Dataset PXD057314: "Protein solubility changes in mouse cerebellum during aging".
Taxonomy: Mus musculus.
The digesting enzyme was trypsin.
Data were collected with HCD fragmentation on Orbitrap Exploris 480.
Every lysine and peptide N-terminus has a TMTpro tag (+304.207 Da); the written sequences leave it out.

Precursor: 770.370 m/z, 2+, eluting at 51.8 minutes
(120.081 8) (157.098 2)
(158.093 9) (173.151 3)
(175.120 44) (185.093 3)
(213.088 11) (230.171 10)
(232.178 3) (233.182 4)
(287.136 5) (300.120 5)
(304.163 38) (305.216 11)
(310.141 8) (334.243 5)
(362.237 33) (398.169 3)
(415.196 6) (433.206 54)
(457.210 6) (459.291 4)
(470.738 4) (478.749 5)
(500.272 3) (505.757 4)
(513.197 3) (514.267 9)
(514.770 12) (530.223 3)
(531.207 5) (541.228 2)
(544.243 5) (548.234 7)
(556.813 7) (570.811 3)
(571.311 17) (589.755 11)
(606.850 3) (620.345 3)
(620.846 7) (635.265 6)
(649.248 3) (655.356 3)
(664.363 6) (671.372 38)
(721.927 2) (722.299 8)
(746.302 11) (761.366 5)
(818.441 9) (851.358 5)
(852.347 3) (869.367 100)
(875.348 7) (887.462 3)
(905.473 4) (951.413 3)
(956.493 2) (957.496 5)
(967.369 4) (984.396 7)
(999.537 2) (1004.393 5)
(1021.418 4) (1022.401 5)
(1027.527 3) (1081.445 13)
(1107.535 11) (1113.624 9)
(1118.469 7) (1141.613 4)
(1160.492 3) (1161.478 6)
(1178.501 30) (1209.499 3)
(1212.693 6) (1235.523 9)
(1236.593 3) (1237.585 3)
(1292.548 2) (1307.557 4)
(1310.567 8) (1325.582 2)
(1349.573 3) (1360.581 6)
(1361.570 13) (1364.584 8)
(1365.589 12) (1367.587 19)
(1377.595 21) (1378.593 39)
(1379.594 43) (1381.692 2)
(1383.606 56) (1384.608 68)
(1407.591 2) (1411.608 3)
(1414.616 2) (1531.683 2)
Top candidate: GPPDFSSDEER
ID confidence: secure
Mods: only the fixed ones; Calculated mass: 1538.7174 Da; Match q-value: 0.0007; Taxon: Mus musculus; Precursor neutral mass: 1538.725 Da
Annotated peaks: 120.081 imm. F, 158.093 y1-NH3, 175.120 y1, 185.093 int(PD-CO), 213.088 int(PD), 287.136 y2-NH3, 304.163 y2, 305.216 cleaved tag, 310.141 int(PPD), 334.243 a1, 362.237 b1, 415.196 y3-H2O, 433.206 y3, 457.210 int(PPDF), 459.291 b2, 530.223 y4-H2O, 531.207 y4-NH3, 541.228 y9²⁺, 544.243 int(PPDFS), 548.234 y4, 589.755 y10²⁺, 635.265 y5, 649.248 int(PDFSSD), 671.372 b4, 722.299 y6, 761.366 parent-H2O²⁺, 818.441 b5, 851.358 y7-H2O, 852.347 y7-NH3, 869.367 y7, 887.462 b6-H2O, 905.473 b6, 967.369 y8-NH3, 984.396 y8, 1081.445 y9, 1107.535 b8, 1160.492 y10-H2O, 1161.478 y10-NH3, 1178.501 y10